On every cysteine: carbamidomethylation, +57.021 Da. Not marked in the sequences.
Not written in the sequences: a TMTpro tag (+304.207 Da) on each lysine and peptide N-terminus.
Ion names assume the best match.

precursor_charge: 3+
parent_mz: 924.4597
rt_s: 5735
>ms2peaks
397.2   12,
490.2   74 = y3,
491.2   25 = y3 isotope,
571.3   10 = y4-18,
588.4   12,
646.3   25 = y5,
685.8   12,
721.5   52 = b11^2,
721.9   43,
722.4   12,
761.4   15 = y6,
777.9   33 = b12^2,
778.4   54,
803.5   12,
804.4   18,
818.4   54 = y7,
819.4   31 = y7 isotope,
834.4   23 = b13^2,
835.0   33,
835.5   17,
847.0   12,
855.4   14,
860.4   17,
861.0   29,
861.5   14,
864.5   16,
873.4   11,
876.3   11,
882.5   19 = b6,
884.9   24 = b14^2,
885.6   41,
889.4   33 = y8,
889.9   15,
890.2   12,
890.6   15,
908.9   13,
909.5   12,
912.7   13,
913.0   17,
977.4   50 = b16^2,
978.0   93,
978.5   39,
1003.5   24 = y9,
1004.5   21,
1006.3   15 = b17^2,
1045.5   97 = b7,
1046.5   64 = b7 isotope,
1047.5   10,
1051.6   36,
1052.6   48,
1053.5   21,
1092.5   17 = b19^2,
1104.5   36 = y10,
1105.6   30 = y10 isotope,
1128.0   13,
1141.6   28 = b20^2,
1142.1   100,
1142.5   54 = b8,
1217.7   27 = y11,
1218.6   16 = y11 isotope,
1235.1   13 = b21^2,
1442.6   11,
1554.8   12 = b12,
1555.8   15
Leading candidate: NYGGDAYPDLAILTNAGDGVWER (99%)
PTMs: only the fixed ones | Calculated monoisotopic mass: 2770.3523 Da | Protein's organism: Streptomyces formicae | Observed mass: 2770.357 Da | Termini: one end was not made by the enzyme | Stretches of unproven order: N1-A6, D9-A11, E22-R23

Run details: The sample under study is from Streptomyces formicae. Conditions of this sample: material: whole-cell biomass; medium: SFM agar; time: 5 days growth. Digestion of the proteins employed trypsin. Instrument: Orbitrap Eclipse (fragmentation by CID). The fragment scans are low resolution (about ±0.5 m/z).